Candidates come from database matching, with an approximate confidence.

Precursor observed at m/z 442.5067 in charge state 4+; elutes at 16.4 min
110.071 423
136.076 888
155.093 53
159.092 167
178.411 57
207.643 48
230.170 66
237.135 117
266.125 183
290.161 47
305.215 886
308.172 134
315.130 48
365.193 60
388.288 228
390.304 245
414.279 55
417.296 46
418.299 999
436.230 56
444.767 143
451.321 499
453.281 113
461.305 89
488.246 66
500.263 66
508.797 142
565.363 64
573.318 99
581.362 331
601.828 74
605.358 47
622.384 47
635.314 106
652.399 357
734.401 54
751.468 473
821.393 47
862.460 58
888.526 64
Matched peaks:
| m/z | ion |
|---|---|
| 451.32 | y1 +K(tmtpro) |
| 565.36 | y2 +N |
| 622.38 | y3 +G |
| 418.30 | b1 +(tmtpro)-L |
| 581.36 | b2 +Y |
| 652.40 | b3 +A |
| 751.47 | b4 +V |
| 888.53 | b5 +H |
| 444.77 | b5^2 |
| 508.80 | b6^2 +Q |
| 573.32 | b7^2 +E |
| 601.83 | b8^2 +G |
| 605.36 | y3-NH3 |
| 734.40 | y4-NH3 |
| 862.46 | y5-NH3 |
| 500.26 | y6-NH3^2 |
| 390.30 | a1 |
| 237.14 | int(VH) |
| 266.13 | int(HQ) |
| 308.17 | int(AVH) |
| 315.13 | int(QEG) |
| 365.19 | int(VHQ) |
| 436.23 | int(AVHQ) |
| 110.07 | imm. H |
| 136.08 | imm. Y |
| 305.22 | intact tag |
Possible identities:
1. (tmtpro)-LYAVHQEGNK(tmtpro), probability 99%
Modifications: a TMTpro tag on the N-terminus and a TMTpro tag on K10
Formula: C67[13C]14H129N17[15N]4O22
Precursor error: +0.3 ppm
Share of listed intensity explained: 85%
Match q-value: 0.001
Organism: Homo sapiens
Observed mass: 1765.998 Da

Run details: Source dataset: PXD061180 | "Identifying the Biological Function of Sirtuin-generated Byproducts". The sample derives from Homo sapiens. Experimental condition: strain: HCT116; material: cell lysate; extract: soluble fraction after 48-58 °C heat gradient; multiplexed treatments: water control, O-acetyl-ADP-ribose, ADP-ribose, nicotinamide, NAD, AMP (1 mM each). Protease used: trypsin. Fragmentation by HCD; spectra measured on Orbitrap Fusion Lumos.